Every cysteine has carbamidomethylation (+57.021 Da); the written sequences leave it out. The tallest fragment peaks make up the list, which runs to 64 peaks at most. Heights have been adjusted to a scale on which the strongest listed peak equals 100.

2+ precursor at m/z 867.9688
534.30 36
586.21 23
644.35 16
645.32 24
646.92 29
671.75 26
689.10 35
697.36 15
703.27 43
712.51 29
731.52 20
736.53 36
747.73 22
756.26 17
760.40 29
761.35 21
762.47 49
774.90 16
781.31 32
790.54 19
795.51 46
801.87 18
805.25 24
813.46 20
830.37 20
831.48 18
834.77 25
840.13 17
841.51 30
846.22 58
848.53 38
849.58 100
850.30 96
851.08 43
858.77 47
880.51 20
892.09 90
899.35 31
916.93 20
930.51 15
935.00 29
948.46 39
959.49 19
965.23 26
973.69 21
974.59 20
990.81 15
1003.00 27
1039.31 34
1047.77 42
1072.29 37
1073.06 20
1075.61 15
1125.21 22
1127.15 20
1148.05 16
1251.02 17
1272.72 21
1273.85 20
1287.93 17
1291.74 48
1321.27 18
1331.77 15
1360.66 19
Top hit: FDLSSLVSVGSGAAPLSK, 90%
Mods: none
Chemical formula: C77H127N19O26
Mass error: +1.8 ppm
Bond coverage: 6 of 17
Taxon: Ceratopteris richardii
Neutral mass: 1733.923 Da
Stretches of unproven order: F1-S4, S5-V7, G10-G12, P15-K18
Interpreted peaks: 586.21 = y6; 645.32 = b6-H2O; 712.51 = y8-H2O; 762.47 = b7; 849.58 = b8; 858.77 = prec-H2O++; 930.51 = b9-H2O; 948.46 = b9; 973.69 = y11; 1272.72 = y14; 1273.85 = y14 M+1; 1291.74 = b14

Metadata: The sample derives from Ceratopteris richardii. Conditions of this sample: run type: fraction series; material: frond extract; extract: native extract, size exclusion chromatography. Proteolytic enzyme: trypsin. The experiment used Orbitrap Fusion as its mass spectrometer. Fragment tolerance: 0.5 m/z.